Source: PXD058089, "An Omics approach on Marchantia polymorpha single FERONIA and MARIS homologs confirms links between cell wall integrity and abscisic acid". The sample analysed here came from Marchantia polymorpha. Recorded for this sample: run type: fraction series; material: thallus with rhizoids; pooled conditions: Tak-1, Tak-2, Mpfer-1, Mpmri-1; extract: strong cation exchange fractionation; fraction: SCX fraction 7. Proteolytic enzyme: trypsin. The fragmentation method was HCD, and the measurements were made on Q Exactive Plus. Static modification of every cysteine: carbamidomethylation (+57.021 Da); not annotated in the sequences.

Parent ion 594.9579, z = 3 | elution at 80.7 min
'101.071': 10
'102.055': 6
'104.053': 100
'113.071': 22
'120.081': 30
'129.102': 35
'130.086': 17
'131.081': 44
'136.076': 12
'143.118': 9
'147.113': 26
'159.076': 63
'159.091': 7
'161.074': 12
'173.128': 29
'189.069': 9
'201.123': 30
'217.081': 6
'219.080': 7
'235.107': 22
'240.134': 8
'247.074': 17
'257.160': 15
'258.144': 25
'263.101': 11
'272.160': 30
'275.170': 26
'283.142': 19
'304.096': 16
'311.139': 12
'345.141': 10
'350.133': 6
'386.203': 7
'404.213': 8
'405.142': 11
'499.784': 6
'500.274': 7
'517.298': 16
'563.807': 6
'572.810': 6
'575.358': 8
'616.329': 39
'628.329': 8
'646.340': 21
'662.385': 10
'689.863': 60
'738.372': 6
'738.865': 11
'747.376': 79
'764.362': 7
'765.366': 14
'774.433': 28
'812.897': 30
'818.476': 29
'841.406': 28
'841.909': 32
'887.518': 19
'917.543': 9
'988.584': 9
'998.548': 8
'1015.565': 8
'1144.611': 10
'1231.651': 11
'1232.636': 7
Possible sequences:
1. TGMDFSEQIKELEQK (99%)
Modifications: none; Chemical formula: C76H123N19O28S; Theoretical neutral mass: 1781.8506 Da; Explained intensity: 77%; Bonds covered: 13 of 14; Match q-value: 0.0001; Protein match: acetyl-CoA carboxytransferase (AXG93_223s1210, A0A176W7B8); Residues: 240-254; Organism: Marchantia polymorpha; Stretches of unproven order: E7-Q8
Matched peaks: y1 +K = 147.113, y2 +Q = 275.170, y3 +E = 404.213, y4 +L = 517.298, y5 +E = 646.340, y6 +K = 774.433, y7 +I = 887.518, y9 +EQ = 1144.611, y9^2+ = 572.810, y10 +S = 1231.651, y10^2+ = 616.329, y11^2+ +F = 689.863, y12^2+ +D = 747.376, y13^2+ +M = 812.897, y14^2+ +G = 841.406, b2 +TG = 159.076, b4 +MD = 405.142, y1-H2O = 129.102, y1-NH3 = 130.086, y2-H2O = 257.160, y2-NH3 = 258.144, y3-H2O = 386.203, y4-NH3 = 500.274, y5-H2O = 628.329, y8-NH3 = 998.548, y9-H2O^2+ = 563.807, y12-H2O^2+ = 738.372, y12-NH3^2+ = 738.865, a2 = 131.081, internal-GM-CO = 161.074, internal-GM = 189.069, internal-SE = 217.081, internal-MD-CO = 219.080, internal-FS = 235.107, internal-MD = 247.074, internal-DF = 263.101, internal-GMD = 304.096, internal-SEQ = 345.141, internal-DFS = 350.133, Imm-Q = 101.071, Imm-E = 102.055, Imm-M = 104.053, Imm-F = 120.081, y14^2+ 13C = 841.909